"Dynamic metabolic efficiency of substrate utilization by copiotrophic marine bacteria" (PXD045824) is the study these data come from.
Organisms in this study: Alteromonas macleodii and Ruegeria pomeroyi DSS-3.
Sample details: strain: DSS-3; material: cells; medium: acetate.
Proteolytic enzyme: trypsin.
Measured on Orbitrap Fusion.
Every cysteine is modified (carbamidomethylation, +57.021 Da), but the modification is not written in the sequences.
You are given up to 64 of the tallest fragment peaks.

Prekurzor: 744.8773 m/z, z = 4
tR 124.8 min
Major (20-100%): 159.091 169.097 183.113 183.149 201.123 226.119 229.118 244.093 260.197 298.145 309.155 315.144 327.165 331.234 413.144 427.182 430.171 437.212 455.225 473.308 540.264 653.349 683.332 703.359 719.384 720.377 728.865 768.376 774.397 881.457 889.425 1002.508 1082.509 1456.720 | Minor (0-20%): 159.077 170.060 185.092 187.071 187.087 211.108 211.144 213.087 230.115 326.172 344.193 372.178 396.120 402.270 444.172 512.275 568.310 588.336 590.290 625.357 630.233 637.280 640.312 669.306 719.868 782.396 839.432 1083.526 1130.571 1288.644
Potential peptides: {"EVPAEELIWQDPIPAGTQIDADDAAALK": "secure, 99%"}
Mods: none
Monoisotopic mass: 2975.4764 Da
Precursor error: +1.2 ppm
Intensity explained: 75%
Bond coverage: 16 of 27
From protein: Catalase-peroxidase (katG, Q5LLG6)
Measured neutral mass: 2975.480 Da
Residues the ladder does not order: E1-V2, A4-L7, W9-I13, P14-A15, G16-T17, L27-K28
Annotated peaks:
- 159.091: immonium W
- 889.425: y9
- 540.264: int. PAEEL
- 427.182: int. PAEE
- 201.123: a2
- 728.865: y15^2
- 653.349: int. PAEELI
- 169.097: int. PA
- 1002.508: y10
- 774.397: y8
- 455.225: int. PAGTQ
- 183.149: int. PI-28
- 430.171: int. WQD
- 1456.720: y15
- 703.359: y7
- 229.118: b2
- 315.144: int. WQ
- 226.119: int. PAG
- 768.376: b7
- 473.308: y5
- 881.457: b8
- 327.165: int. PAGT
- 331.234: y3
- 244.093: int. QD
- 260.197: y2
- 637.280: b6-18
- 568.310: int. PAGTQI
- 719.868: y15-18^2
- 588.336: y6
- 213.087: int. DP
- 402.270: y4
- 326.172: b3
- 211.144: int. PI
- 1288.644: y13
- 187.071: int. DA
- 230.115: int. TQ
- 159.077: int. GT
- 211.108: b2-18
- 372.178: int. EEL
- 1130.571: y11
- 185.092: int. DP-28